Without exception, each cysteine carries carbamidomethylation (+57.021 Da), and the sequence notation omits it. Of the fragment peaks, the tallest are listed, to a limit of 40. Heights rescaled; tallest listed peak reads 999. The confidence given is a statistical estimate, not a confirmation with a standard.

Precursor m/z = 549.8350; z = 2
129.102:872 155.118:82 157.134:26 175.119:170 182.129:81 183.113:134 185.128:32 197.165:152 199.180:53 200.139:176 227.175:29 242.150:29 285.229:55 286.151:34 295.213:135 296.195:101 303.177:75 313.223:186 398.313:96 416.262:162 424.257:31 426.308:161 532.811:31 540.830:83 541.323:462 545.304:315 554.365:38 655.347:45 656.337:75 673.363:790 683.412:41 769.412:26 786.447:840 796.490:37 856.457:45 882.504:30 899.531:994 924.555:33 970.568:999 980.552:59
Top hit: KALLQELQR
Est. probability: 99%
Error: -0.2 ppm
Residues the ladder does not order: none
Matched peaks:
157.134,internal-AL-CO
175.119,y1
182.129,b2-H2O
183.113,b2-NH3
185.128,internal-AL
199.180,internal-LL-CO
200.139,b2
227.175,internal-LL
242.150,internal-LQ
285.229,a3
286.151,y2-NH3
295.213,b3-H2O
296.195,b3-NH3
303.177,y2
313.223,b3
398.313,a4
416.262,y3
426.308,b4
540.830,p-H2O++
541.323,p-NH3++
545.304,y4
554.365,b5
655.347,y5-H2O
656.337,y5-NH3
673.363,y5
683.412,b6
786.447,y6
796.490,b7
882.504,y7-NH3
899.531,y7
924.555,b8
970.568,y8

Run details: Sample conditions: run type: standard. Fragmentation: HCD. Origin: chemical peptide synthesis.